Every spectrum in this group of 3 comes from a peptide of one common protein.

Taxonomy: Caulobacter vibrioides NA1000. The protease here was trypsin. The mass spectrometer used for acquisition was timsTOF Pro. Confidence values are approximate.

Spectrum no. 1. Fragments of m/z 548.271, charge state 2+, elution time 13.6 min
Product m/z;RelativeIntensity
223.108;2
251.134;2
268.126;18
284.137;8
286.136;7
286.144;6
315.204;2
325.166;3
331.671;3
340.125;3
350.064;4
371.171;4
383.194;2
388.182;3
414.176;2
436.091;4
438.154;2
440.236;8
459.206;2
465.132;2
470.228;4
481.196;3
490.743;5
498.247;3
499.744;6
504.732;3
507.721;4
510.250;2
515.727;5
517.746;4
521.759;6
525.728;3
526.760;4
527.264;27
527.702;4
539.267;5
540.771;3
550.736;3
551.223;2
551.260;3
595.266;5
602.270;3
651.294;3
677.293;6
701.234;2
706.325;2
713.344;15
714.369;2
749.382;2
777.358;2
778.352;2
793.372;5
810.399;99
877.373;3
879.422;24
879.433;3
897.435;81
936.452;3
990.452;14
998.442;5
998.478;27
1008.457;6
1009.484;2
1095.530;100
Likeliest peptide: PTSPWSHQR
Chance of being right: 0.99
Annotation: 1095.530 -> p+; 810.399 -> y6+; 897.435 -> y7+; 527.264 -> y4+; 998.478 -> y8+; 879.422 -> y7-H2O+; 268.126 -> b3-H2O+; 713.344 -> y5+; 440.236 -> y3+; 284.137 -> internal PW; 286.136 -> b3+; 499.744 -> y8++; 539.267 -> p-H2O++; 793.372 -> b7+; 490.743 -> y8-H2O++; 371.171 -> internal SPW; 551.260 -> b5-H2O+; 388.182 -> b7-H2O++; 383.194 -> b4+; 510.250 -> y4-NH3+

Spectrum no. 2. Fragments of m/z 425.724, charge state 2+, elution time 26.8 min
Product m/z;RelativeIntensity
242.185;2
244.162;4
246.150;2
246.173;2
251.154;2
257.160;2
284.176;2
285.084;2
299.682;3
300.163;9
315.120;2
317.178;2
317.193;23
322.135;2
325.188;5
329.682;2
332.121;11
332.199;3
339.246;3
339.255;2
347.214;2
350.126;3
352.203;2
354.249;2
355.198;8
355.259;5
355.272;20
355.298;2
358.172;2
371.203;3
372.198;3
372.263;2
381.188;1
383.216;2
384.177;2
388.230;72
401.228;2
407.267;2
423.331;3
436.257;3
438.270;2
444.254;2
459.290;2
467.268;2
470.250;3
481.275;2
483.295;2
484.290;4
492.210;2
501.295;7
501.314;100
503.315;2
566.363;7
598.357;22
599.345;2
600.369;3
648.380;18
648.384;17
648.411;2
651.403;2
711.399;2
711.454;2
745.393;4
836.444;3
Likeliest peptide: DSFLAAAR
Chance of being right: 0.99
Annotation: 501.314 -> y5+; 388.230 -> y4+; 317.193 -> y3+; 648.384 -> y6+; 332.121 -> b3-H2O+; 300.163 -> y3-NH3+; 484.290 -> y5-NH3+; 332.199 -> internal FLA; 371.203 -> y4-NH3+; 322.135 -> a3+
Likely interfering peptide: IKIPNLPEKPK [z=3] - 242.185 -> b2+; 355.272 -> b3+; 372.263 -> y3+; 566.363 -> b5+; 598.357 -> y5+

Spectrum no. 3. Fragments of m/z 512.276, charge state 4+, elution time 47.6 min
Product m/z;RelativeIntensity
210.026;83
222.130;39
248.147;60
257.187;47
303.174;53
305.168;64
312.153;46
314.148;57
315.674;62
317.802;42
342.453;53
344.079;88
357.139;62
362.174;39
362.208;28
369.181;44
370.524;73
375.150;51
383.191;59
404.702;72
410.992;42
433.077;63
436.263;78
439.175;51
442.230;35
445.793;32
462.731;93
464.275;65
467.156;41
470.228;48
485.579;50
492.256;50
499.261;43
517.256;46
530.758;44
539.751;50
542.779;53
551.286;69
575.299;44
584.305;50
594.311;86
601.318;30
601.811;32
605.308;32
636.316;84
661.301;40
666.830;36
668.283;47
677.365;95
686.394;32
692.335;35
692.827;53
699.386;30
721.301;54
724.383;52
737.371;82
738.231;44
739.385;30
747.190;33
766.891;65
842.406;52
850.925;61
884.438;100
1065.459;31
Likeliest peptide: LITGESLFTTVFTHHGTGK
Chance of being right: 0.90
Annotation: 884.438 -> y8+; 636.316 -> y6+; 737.371 -> y7+; 766.891 -> y14++; 850.925 -> y16-H2O++; 542.779 -> y10++; 375.150 -> internal TGES; 492.256 -> y9++; 584.305 -> y11-H2O++; 369.181 -> y7++; 499.261 -> y5+; 666.830 -> y12++; 601.318 -> b6+; 362.208 -> y4+

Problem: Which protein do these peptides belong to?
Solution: AIM24 family protein (CCNA_01172, A0A0H3C5S8).

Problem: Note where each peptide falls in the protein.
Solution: PTSPWSHQR (7-15), LITGESLFTTVFTHHGTGK (87-105), DSFLAAAR (135-142).

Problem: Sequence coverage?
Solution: Of the 280 residues in the protein, the peptides cover 36, or 13%.